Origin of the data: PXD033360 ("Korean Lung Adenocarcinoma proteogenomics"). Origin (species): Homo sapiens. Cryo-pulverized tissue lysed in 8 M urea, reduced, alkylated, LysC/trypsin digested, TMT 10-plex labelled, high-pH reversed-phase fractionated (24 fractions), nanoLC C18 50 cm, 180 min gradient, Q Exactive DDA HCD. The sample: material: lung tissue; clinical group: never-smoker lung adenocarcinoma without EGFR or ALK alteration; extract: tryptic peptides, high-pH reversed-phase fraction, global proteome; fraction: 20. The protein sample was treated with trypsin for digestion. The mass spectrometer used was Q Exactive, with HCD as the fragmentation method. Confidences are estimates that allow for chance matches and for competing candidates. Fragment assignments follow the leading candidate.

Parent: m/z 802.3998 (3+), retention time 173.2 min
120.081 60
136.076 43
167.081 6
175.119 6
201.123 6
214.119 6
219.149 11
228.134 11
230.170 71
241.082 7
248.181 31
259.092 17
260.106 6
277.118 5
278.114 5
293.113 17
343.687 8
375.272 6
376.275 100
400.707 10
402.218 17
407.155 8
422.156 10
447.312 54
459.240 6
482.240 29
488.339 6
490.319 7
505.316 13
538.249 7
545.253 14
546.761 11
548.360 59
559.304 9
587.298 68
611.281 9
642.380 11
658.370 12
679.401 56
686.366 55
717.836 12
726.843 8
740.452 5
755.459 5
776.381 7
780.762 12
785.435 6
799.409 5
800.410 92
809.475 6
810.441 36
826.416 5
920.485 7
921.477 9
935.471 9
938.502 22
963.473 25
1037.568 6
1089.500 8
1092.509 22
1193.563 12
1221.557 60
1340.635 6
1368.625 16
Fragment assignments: 376.275 -> y1 +K[TMT6plex], 447.312 -> y2 +A, 548.360 -> y3 +T, 679.401 -> y4 +M, 810.441 -> y5 +M, 938.502 -> y6 +Q, 1037.568 -> y7 +V, 402.218 -> b2 +[TMT6plex]-GD, 459.240 -> b3 +G, 587.298 -> b4 +Q, 686.366 -> b5 +V, 800.410 -> b6 +N, 963.473 -> b7 +Y, 1092.509 -> b8 +E, 1221.557 -> b9 +E, 1368.625 -> b10 +F, 920.485 -> y6-H2O, 921.477 -> y6-NH3, 559.304 -> a4, 658.370 -> a5, 1193.563 -> a9, 1340.635 -> a10, 214.119 -> internal VN, 228.134 -> internal QV, 241.082 -> internal EE-H2O, 259.092 -> internal EE, 260.106 -> internal QM, 277.118 -> internal EF, 278.114 -> internal NY, 293.113 -> internal YE, 407.155 -> internal NYE, 422.156 -> internal YEE, 120.081 -> imm(F), 136.076 -> imm(Y), 230.170 -> tag ion
Likeliest peptide: [TMT6plex]-GDGQVNYEEFVQMMTAK[TMT6plex]
Estimated probability: 99%
Chemical formula: C99[13C]8H167N23[15N]2O33S2 | Theoretical neutral mass: 2404.1809 Da | Intensity explained: 78% | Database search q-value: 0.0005 | Protein: Calmodulin-1 (CALM1, P0DP23) | Organism: Homo sapiens | Peptide ends: one end was not made by the enzyme | Order not fixed by the main ion series: G1-D2